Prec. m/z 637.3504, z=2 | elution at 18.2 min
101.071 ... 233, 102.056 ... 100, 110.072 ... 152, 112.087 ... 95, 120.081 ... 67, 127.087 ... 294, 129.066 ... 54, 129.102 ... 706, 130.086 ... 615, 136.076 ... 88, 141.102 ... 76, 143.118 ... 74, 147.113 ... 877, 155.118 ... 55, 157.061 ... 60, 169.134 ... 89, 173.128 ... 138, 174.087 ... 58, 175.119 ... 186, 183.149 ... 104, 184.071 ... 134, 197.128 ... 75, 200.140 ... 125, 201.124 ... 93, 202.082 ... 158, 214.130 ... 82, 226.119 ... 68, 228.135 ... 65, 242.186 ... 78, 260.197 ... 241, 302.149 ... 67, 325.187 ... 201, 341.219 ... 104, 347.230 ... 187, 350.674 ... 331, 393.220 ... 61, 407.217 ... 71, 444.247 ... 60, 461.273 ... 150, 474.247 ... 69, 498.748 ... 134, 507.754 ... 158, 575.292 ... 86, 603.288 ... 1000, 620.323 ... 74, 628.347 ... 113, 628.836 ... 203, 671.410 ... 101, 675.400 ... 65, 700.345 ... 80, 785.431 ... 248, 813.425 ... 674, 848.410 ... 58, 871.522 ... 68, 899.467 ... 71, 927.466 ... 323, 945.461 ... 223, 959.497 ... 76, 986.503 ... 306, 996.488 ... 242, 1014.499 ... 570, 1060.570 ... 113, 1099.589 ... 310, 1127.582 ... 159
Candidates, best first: {"(cam)-RPYEPINSIK": "85%"}
Formula: C57H92N16O17
Theoretical neutral mass: 1272.6826 Da
Precursor mass error: +2.8 ppm
Cleavages seen: 8 of 9
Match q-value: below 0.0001
Protein: General transcription factor 3C polypeptide 2 (GTF3C2, Q8WUA4)
Location: 645-654
Taxon: Homo sapiens
Neutral mass: 1272.686 Da
Order not shown by the fragments: P2-Y3
Peak identities: immonium E (102.06) | immonium R-NH3 (112.09) | y1-H2O+ (129.10) | y1-NH3+ (130.09) | immonium Y (136.08) | y1+ (147.11) | SI-CO internal (173.13) | NS-CO internal (174.09) | NS-H2O internal (184.07) | IN-CO internal (200.14) | SI internal (201.12) | NS internal (202.08) | b1+ (214.13) | IN internal (228.14) | y2-H2O+ (242.19) | y2+ (260.20) | PIN internal (325.19) | y3+ (347.23) | b5++ (350.67) | b6++ (407.22) | y4-NH3+ (444.25) | y4+ (461.27) | b3+ (474.25) | b8-H2O++ (498.75) | b8++ (507.75) | a4+ (575.29) | b4+ (603.29) | prec-H2O++ (628.35) | prec-NH3++ (628.84) | y6+ (671.41) | b5+ (700.35) | a6+ (785.43) | b6+ (813.43) | b7+ (927.47) | a8+ (986.50) | b8-H2O+ (996.49) | b8+ (1014.50) | y9+ (1060.57) | a9+ (1099.59) | b9+ (1127.58)

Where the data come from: The material is from Homo sapiens. Sample conditions: strain: HEK293T; material: cells; treatment: paclitaxel (mitotic arrest); time: mitosis; medium: DMEM with 10% fetal bovine serum; extract: anti-FLAG immunoprecipitation, in-gel digest. Digestion was done with trypsin. Fragmentation by HCD; spectra measured on Q Exactive HF.